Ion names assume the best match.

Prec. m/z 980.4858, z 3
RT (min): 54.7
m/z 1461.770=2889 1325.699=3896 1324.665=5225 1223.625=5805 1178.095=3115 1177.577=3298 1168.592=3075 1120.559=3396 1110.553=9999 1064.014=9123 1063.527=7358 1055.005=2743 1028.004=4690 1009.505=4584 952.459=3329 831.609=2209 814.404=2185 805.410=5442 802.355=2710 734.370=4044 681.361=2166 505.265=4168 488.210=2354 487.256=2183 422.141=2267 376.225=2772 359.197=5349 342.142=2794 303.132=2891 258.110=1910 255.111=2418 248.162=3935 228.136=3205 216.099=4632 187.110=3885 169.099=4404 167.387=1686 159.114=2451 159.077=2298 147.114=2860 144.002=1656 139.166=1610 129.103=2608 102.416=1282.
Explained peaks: [(147.114, "y1"), (248.162, "y2"), (376.225, "y3"), (505.265, "y4"), (734.370, "y6"), (805.410, "y7"), (952.459, "y8"), (1009.505, "y9"), (1110.553, "y10"), (1223.625, "y11"), (1324.665, "y12"), (1461.770, "y13"), (1028.004, "y18^2"), (1063.527, "y19^2"), (187.110, "b2"), (814.404, "b9"), (129.103, "y1-H2O"), (359.197, "y3-NH3"), (487.256, "y4-H2O"), (1055.005, "y19-NH3^2"), (169.099, "b2-H2O"), (159.114, "a2"), (159.077, "internal SA"), (216.099, "internal SQ"), (228.136, "internal NL"), (258.110, "internal QE"), (303.132, "internal SAGS")]
Possible peptides:
  VSAGSGQNLASQTYNHTITGFATQEQTK [confident, 99%]
Modified residues: none
Formula: C124H195N37O46
Monoisotopic mass: 2938.4057 Da
Mass error: +10.2 ppm
Share of listed intensity explained: 69%
Order taken from the database: V1-S2, A3-L9, S11-N15, T23-Q24

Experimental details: Proteolysis was carried out with trypsin. The fragmentation method was HCD, and the measurements were made on Orbitrap Fusion Lumos.